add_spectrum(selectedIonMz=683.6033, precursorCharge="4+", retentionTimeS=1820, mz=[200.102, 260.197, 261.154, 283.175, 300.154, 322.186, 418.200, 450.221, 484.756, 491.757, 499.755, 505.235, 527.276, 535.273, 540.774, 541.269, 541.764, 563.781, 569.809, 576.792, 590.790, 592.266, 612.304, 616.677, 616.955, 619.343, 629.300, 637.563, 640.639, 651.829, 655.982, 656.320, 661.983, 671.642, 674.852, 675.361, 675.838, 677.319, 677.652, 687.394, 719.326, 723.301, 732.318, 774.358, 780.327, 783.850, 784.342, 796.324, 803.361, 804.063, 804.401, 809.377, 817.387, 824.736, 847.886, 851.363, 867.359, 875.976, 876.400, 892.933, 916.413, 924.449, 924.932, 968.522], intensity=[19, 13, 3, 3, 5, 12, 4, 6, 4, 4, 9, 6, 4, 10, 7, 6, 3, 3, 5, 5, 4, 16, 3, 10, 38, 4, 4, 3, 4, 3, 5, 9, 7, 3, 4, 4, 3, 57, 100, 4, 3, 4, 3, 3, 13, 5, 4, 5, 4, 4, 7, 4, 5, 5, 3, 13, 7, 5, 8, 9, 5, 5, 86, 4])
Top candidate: LAHPNKPKDHVFLCEGEEPKSDLK
Match confidence: low
Also possible: none
Assigned peaks: y2 at 260.197 | b3 at 322.186 | b10++ at 569.809 | b22+++ at 824.736 | b11++ at 619.343 | y6 at 687.394

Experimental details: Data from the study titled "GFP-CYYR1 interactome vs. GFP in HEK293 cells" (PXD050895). The sample analysed here came from Homo sapiens. The sample: strain: HEK293; material: cell lysate; extract: GFP-Trap affinity pull-down. Digestion: trypsin. MS/MS on Q Exactive HF-X, fragmentation by HCD.